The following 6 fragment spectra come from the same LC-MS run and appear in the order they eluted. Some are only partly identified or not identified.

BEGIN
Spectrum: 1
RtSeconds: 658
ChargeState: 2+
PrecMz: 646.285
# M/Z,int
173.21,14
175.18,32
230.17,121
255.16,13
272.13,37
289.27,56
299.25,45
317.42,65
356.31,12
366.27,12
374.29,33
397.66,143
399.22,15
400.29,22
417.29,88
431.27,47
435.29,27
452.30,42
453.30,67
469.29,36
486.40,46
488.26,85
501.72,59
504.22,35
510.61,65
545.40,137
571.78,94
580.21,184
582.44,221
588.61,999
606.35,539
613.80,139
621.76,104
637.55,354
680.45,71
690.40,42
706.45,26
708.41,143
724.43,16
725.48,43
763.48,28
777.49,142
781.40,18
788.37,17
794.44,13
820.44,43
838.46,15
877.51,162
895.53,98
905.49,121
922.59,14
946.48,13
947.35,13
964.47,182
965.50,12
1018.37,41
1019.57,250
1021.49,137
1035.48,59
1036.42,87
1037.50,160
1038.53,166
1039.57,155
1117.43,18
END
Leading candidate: (+229.16)-SGGGGYS(+79.97)QNR (confident, 99%)
Chemical formula: C46[13C]4H80N16[15N]O21P | Explained intensity: 31% | Bonds covered: 8 of 9 | Measured neutral mass: 1290.555 Da | Residues the ladder does not order: Q8-N9
Peak annotations: y1 175.18; y3 417.29; b1 317.42; b2 374.29; b3 431.27; b4 488.26; b5 545.40; b6 708.41; y2-NH3 272.13; y3-NH3 400.29; y4-H3PO4 486.40; y6-H3PO4 706.45; y7-H3PO4 763.48; y8-H3PO4 820.44; y9-H3PO4 877.51; b6-H2O 690.40; b7-H3PO4 777.49; b8-H3PO4 905.49; b9-H3PO4 1019.57; a6 680.45; precursor-H2O++ 637.55

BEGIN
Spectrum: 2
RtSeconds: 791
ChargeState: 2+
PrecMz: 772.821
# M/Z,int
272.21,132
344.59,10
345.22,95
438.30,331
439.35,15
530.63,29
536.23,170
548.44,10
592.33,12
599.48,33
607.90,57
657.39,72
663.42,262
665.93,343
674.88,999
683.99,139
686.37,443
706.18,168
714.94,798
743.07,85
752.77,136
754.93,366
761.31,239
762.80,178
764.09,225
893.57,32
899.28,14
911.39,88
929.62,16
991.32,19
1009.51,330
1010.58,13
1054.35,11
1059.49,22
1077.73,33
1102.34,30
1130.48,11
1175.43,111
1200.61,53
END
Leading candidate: (+229.16)-DGQSS(+79.97)PQPS(+79.97)PR (likely, 80%); else (+229.16)-DGQS(+79.97)SPQPS(+79.97)PR (unlikely, 20%)
Positional isomers that this scan does not fully resolve.
Measured neutral mass: 1543.627 Da
Peak annotations, taking the likeliest candidate: y2 272.21; y4 536.23; y6 761.31; y10 1200.61; b1 345.22; b7 1009.51; y4-H3PO4 438.30; y6-H3PO4 663.42; y10-H3PO4 1102.34; b4-H2O 599.48; b5-H3PO4 686.37; b9-H3PO4 1175.43; b7-H3PO4 or y7-NH3 911.39; precursor-H2O++ 764.09; b7 isotope 1010.58

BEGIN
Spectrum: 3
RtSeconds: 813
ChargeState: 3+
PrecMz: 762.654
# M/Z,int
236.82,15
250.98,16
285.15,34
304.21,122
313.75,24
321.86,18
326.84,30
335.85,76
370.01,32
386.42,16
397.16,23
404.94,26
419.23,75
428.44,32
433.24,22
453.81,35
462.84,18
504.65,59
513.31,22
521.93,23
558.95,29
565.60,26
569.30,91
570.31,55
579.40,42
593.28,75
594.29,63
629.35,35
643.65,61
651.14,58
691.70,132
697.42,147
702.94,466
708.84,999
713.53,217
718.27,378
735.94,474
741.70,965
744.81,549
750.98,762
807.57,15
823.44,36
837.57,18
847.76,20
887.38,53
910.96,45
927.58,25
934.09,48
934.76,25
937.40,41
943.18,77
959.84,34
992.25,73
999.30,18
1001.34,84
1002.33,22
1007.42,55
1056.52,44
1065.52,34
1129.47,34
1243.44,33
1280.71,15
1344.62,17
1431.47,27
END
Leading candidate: (+229.16)-RNS(+79.97)TSSTNQNM(+15.99)FC(+57.02)EER (likely, 80%); else (+229.16)-RNSTS(+79.97)STNQNM(+15.99)FC(+57.02)EER (unlikely, 10%); else (+229.16)-RNST(+79.97)SSTNQNM(+15.99)FC(+57.02)EER (unlikely, 10%)
Positional isomers that this scan does not fully resolve.
Measured neutral mass: 2284.940 Da
Peak annotations, taking the likeliest candidate: y2 304.21; y3 433.24; y4 593.28; y6 887.38; y7 1001.34; y8 1129.47; y9 1243.44; y10 1344.62; y11 1431.47; b5++ 428.44; b8++ 579.40; b13++ 927.58; b15++ 1056.52; y12-H2O++ 750.98; b3-H3PO4 569.30; b3-H3PO4++ 285.15; b4-H3PO4++ 335.85; b14-H3PO4++ 943.18; b15-H3PO4++ 1007.42; b10-H2O++ or b10-NH3++ 691.70; y7 isotope 1002.33

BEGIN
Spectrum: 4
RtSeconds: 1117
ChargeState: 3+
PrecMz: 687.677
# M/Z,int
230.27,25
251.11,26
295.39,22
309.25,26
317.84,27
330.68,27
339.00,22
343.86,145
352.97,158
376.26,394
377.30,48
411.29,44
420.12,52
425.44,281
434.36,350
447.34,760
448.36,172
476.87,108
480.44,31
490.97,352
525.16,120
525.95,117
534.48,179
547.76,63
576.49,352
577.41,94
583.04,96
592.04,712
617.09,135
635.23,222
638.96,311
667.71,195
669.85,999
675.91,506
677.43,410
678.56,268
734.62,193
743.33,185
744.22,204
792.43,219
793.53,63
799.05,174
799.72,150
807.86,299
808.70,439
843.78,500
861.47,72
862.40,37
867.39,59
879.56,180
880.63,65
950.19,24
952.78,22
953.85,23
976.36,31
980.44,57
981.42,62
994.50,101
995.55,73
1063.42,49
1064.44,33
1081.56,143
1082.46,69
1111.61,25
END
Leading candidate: (+229.16)-YSHSYLSDSDTEAK(+229.16) (confident, 99%)
Chemical formula: C84[13C]8H139N19[15N]2O32 | Explained intensity: 60% | Bonds covered: 12 of 13 | Measured neutral mass: 2060.009 Da | Residues the ladder does not order: Y1-S2
Peak annotations: y1 376.26; y2 447.34; y3 576.49; y4 677.43; y5 792.43; y6 879.56; y7 994.50; y8 1081.56; b2 480.44; b3++ 309.25; b4++ 352.97; b5 867.39; b5++ 434.36; b6 980.44; b6++ 490.97; b7++ 534.48; b8++ 592.04; b9++ 635.23; b11++ 743.33; b12++ 807.86; b13++ 843.78; y6-H2O 861.47; b8-H2O++ 583.04; b11-H2O++ 734.62; b12-H2O++ 799.05; y1 isotope 377.30; y2 isotope 448.36; y3 isotope 577.41; y5 isotope 793.53; y6-H2O isotope 862.40; y6 isotope 880.63; y7 isotope 995.55; y8 isotope 1082.46

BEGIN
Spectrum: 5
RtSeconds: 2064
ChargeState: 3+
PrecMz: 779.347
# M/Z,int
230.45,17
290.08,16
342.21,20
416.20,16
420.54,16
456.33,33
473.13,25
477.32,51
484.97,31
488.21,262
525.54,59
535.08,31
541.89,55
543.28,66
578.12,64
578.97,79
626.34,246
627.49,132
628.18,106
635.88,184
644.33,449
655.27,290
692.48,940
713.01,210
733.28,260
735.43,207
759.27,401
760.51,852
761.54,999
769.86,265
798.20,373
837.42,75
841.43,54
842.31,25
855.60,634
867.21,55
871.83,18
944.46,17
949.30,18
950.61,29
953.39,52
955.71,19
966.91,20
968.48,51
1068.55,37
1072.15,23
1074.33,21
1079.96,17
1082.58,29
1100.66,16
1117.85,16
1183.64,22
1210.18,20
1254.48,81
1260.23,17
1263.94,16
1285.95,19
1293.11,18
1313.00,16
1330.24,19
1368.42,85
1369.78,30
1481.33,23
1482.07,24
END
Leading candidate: (+229.16)-LLS(+79.97)SNEDDANILSS(+79.97)PTDR (likely, 65%); else (+229.16)-LLSS(+79.97)NEDDANILSS(+79.97)PTDR (unlikely, 30%)
Positional isomers that this scan does not fully resolve.
Measured neutral mass: 2335.019 Da
Peak annotations, taking the likeliest candidate: y4 488.21; y5 655.27; y8 968.48; y8++ 484.97; y9 1082.58; y9++ 541.89; b2 456.33; b6 953.39; b7 1068.55; b8 1183.64; b9 1254.48; b9++ 628.18; b10 1368.42; b12++ 798.20; b13++ 841.43; y6-H3PO4 644.33; y7-H2O 837.42; b9-H3PO4++ 578.97; b10-H3PO4++ 635.88; y12++ or b11-H3PO4++ 692.48; y7 or b6-H3PO4 855.60

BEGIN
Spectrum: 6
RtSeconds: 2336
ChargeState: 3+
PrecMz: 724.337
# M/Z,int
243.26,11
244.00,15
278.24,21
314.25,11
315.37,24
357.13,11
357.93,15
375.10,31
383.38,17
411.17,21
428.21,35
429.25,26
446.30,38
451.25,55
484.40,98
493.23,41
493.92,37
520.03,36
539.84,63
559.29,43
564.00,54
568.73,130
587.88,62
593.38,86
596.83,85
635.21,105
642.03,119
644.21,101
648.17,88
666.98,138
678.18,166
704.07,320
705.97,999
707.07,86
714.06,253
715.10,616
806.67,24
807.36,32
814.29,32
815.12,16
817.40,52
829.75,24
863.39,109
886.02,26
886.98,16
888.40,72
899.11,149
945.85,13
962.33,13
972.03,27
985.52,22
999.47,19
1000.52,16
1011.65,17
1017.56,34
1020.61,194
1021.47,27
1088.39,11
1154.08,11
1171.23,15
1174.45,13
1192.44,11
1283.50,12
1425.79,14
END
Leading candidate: (+229.16)-ITVNGDS(+79.97)SAEAEELANEI (likely, 65%); else (+229.16)-ITVNGDSS(+79.97)AEAEELANEI (unlikely, 25%)
Positional isomers that this scan does not fully resolve.
Measured neutral mass: 2169.989 Da
Peak annotations, taking the likeliest candidate: y3 375.10; y4 446.30; y5 559.29; y7 817.40; y8 888.40; y9 1017.56; b10++ 642.03; b11++ 678.18; b14++ 863.39; b15++ 899.11; b17++ 1020.61; y4-H2O 428.21; b8-H3PO4 985.52; b9-H2O++ 568.73; b10-H3PO4++ 593.38; b14-H3PO4++ 814.29; a1 315.37

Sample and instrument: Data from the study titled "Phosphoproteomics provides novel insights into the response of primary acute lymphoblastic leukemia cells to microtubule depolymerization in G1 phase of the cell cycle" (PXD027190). Origin (species): Homo sapiens. Digestion of the proteins employed trypsin. MS instrument: Orbitrap Fusion Lumos. Fragment m/z values are accurate only to about 0.5.